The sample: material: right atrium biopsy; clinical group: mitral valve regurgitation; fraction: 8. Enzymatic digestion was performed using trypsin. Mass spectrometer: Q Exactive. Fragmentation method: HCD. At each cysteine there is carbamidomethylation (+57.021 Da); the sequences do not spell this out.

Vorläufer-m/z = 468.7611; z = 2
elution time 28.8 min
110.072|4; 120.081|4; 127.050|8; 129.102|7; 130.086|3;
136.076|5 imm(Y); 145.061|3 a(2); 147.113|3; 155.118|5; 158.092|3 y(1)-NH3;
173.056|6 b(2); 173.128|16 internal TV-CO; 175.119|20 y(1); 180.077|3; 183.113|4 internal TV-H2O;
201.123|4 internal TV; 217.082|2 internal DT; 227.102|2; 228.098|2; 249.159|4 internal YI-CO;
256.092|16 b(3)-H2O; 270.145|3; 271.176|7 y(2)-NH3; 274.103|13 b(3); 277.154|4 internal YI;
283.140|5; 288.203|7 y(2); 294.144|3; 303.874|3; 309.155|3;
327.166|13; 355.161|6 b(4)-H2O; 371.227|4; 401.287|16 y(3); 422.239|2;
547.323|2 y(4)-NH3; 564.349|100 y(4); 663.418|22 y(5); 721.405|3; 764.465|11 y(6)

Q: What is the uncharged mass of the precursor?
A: 935.508 Da, which is the difference m/z − 1.00728 multiplied by 2.

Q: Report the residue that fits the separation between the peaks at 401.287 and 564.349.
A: The match is tyrosine (Y): gap 163.062, residue mass 163.063.

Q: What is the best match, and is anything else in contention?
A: GDTVYILR - 0.99